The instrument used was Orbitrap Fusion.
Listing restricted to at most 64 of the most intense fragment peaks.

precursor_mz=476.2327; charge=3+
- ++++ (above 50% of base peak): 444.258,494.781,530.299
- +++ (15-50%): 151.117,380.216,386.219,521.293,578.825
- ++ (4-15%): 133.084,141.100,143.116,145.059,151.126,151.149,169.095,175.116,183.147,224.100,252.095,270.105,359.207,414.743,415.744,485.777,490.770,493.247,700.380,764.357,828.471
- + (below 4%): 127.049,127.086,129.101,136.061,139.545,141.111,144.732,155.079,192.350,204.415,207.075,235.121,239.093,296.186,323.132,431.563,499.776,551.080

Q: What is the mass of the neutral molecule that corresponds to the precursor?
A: Mass (neutral) 1425.676 Da, computed as (m/z − 1.00728) × 3.

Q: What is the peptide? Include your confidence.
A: DGPATGLGS(ph)FLRR (99%)

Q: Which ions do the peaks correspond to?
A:
175.12 y(1)
296.19 y(4)^2
493.25 y(8)^2
270.11 b(3)
359.21 y(6)-H3PO4^2
415.74 y(7)-H3PO4^2
444.26 y(8)-H3PO4^2
494.78 y(9)-H3PO4^2
530.30 y(10)-H3PO4^2
578.83 y(11)-H3PO4^2
252.10 b(3)-H2O
323.13 b(4)-H2O
145.06 a(2)
127.09 GP-CO internal
141.10 PA-CO internal
155.08 GP internal
169.10 PA internal